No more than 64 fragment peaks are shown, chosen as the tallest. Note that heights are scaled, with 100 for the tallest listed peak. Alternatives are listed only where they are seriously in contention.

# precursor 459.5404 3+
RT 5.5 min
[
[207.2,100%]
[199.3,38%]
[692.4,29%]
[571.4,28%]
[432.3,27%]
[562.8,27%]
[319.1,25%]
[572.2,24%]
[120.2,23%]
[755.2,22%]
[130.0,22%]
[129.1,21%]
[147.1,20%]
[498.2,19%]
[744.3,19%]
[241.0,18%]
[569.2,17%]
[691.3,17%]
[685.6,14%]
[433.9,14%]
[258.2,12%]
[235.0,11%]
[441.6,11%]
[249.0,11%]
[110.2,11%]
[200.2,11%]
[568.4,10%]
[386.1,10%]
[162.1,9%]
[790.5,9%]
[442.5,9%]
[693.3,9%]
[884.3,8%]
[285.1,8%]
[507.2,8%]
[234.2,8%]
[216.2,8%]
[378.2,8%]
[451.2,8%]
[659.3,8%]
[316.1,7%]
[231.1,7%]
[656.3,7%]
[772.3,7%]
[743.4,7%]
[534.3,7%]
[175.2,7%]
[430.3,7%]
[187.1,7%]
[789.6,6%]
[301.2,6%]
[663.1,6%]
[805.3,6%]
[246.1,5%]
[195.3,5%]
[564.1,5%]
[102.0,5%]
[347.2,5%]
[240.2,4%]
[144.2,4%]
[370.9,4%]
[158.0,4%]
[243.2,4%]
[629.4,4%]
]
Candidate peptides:
- SFEEEGEHLGSR (99%)
Molecular formula: C57H85N17O23
Monoisotopic mass: 1375.6004 Da
Precursor error: -0.8 ppm
Bond coverage: 7 of 11
Order taken from the database: S1-F2, G6-E7, G10-R12
Peaks accounted for: 158.0 [y1-NH3], 207.2 [a2], 235.0 [b2], 285.1 [y5 2+], 301.2 [y3-H2O], 319.1 [y3], 378.2 [y7 2+], 432.3 [y4], 498.2 [y9-H2O 2+], 507.2 [y9 2+], 562.8 [y10-H2O 2+], 569.2 [y5], 755.2 [y7], 884.3 [y8]

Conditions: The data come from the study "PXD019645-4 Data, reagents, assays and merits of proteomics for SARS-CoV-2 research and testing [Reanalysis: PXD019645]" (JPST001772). Digestion enzyme: trypsin. Instrument: Orbitrap Fusion Lumos. Fragment tolerance: 0.5 m/z.